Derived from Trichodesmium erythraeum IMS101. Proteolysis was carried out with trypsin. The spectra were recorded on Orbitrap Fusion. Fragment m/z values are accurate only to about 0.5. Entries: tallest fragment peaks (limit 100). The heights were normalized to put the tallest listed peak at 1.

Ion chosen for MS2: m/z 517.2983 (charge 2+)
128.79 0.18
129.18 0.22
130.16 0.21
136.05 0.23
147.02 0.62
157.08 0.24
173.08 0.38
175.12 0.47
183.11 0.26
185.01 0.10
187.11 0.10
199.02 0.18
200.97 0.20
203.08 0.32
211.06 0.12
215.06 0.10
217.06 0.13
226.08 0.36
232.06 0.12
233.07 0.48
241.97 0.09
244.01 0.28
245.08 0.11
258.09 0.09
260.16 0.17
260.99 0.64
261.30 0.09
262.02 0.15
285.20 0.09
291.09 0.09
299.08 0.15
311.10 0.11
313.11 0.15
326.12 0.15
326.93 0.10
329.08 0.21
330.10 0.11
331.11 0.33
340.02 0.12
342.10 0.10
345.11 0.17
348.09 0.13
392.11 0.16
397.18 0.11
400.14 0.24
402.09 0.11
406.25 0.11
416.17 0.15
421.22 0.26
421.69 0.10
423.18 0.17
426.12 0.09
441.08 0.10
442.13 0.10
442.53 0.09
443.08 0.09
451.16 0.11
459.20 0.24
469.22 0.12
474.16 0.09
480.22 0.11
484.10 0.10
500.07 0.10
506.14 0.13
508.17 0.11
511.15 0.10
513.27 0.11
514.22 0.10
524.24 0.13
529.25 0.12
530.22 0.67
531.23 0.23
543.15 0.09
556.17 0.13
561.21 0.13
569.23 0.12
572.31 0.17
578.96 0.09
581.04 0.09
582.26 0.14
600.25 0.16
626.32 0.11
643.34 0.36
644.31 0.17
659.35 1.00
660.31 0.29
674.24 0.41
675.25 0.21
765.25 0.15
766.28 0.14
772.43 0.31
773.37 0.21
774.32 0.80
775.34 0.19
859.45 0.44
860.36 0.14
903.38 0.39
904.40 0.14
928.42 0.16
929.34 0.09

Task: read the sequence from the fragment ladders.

The precursor is at m/z 517.2983, its charge is 2+, and its neutral mass is 1032.582 Da.

Series: y; read from: C-terminus; start: water plus a proton (19.018):
y2 260.16: +241.14 = tentatively K/Q + L/I, order unknown
y3 331.11: +70.95 = A
y4 459.20: +128.09 = K/Q
y5 572.31: +113.11 = L/I
y6 659.35: +87.04 = S
y7 772.43: +113.08 = L/I
y8 859.45: +87.02 = S
How far from the last y ion to MH+? 174.14 = a mass that would fit S + S

In the b series, reading runs from the N-terminus and begins at a proton (1.007):
b2 175.12: +174.11 = a mass that would fit S + S
b3 262.02: +86.90 = S
b? 774.32: +512.30 = a stretch of undetermined residues
Beyond the last b ion, up to the whole peptide (MH+, less water): 241.26 = tentatively K/Q + L/I, order unknown

The steps fix {174.11}SLSL(K/Q)A{241.14}, where a mass stands for residues that they leave open. Each L may be isoleucine.

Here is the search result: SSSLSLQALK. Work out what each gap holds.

174.11 Da is SS, whose residues add up to 174.064.
241.14 Da is LK, whose residues add up to 241.179.
Calculated mass 1032.582 Da; observed 1032.582 Da.

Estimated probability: 99%
Labelled peaks: y1 or a2 = 147.02, b2 = 175.12, b3-18 = 244.01, y2 = 260.16, b3 = 262.02, y3-18 = 313.11, y3 = 331.11, y4 = 459.20, prec-18^2 = 508.17, y5 = 572.31, y6 = 659.35, y6 isotope = 660.31, y7 = 772.43, b8 = 774.32, b8 isotope = 775.34, y8 = 859.45, y8 isotope = 860.36